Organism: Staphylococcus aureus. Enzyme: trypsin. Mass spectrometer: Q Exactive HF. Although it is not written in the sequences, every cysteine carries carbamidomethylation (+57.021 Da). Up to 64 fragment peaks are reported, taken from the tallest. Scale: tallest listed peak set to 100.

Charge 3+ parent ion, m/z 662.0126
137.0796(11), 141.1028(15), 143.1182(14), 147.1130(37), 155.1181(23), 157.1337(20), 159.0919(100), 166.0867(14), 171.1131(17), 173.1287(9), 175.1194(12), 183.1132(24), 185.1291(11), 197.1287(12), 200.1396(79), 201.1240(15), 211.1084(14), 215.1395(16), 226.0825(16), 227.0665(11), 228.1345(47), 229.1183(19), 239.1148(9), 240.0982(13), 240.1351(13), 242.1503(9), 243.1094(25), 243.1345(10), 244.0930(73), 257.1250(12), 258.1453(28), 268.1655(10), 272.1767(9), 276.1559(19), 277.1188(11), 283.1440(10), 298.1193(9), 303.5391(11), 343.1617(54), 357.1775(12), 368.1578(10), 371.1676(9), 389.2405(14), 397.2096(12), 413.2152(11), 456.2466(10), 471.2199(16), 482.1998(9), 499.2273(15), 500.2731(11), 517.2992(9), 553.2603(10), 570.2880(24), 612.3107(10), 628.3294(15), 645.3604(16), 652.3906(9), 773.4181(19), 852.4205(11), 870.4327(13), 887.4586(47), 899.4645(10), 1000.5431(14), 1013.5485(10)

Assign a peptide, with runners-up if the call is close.
NIDQVVEWLNQQQIEK
Est. probability: 99%

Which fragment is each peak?
y1 = 147.1130; immonium W = 159.0919; a2 = 200.1396; int(ID-28) = 201.1240; b2-17 = 211.1084; int(IE-28) = 215.1395; b2 = 228.1345; int(ID) = 229.1183; int(QI) = 242.1503; int(NQ) = 243.1094; int(IE) = 243.1345; int(DQ) = 244.0930; int(QQ) = 257.1250; y2-18 = 258.1453; y2 = 276.1559; b3 = 343.1617; int(IDQ) = 357.1775; int(NQQ) = 371.1676; y3 = 389.2405; int(IDQV) = 456.2466; b4 = 471.2199; int(NQQQ) = 499.2273; y4-17 = 500.2731; y4 = 517.2992; b5-17 = 553.2603; b5 = 570.2880; y5-17 = 628.3294; y5 = 645.3604; y6 = 773.4181; y7-17 = 870.4327; y7 = 887.4586; y8 = 1000.5431

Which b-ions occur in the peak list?
b2, b3, b4 and b5.